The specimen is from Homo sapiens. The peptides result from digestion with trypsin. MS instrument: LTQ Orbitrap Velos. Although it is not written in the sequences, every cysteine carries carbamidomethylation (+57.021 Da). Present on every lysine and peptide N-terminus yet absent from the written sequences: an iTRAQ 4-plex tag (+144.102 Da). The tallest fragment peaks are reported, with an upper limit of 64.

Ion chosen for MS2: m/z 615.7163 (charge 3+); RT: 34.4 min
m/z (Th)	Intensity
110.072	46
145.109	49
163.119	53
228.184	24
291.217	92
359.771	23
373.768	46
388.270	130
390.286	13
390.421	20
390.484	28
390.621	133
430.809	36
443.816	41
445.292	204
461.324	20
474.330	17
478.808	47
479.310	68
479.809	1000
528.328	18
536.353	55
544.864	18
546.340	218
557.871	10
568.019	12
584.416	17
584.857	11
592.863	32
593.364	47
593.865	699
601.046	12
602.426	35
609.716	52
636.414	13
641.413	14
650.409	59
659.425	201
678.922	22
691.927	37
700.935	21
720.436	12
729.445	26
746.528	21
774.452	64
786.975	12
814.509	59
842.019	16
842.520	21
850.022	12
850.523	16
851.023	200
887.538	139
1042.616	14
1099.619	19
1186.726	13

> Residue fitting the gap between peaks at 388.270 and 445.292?
The residue matching the gap of 57.022 is glycine (G), residue mass 57.021.

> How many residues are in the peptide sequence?
12 residues.

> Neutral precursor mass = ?
1844.127 Da, i.e. (m/z − 1.00728) × 3.

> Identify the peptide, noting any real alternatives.
GKKPDIDITGPK - high

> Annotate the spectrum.
145.11: cleaved tag | 291.22: y_1 | 373.77: b_3^2+ | 388.27: y_2 | 445.29: y_3 | 474.33: b_2 | 479.81: b_5^2+ | 528.33: y_4-H2O | 536.35: b_6^2+ | 546.34: y_4 | 584.86: b_7-H2O^2+ | 593.87: b_7^2+ | 609.72: precursor-H2O^3+ | 641.41: y_5-H2O | 650.41: b_8^2+ | 659.43: y_5 | 691.93: b_9-H2O^2+ | 700.94: b_9^2+ | 720.44: b_10-H2O^2+ | 729.45: b_10^2+ | 746.53: b_3 | 774.45: y_6 | 887.54: y_7 | 1099.62: y_9 | 1186.73: b_7

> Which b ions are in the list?
b2, b3, b5, b6, b7, b8, b9 and b10.

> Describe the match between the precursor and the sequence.
A theoretical m/z of 615.7146 puts the error at +2.8 ppm.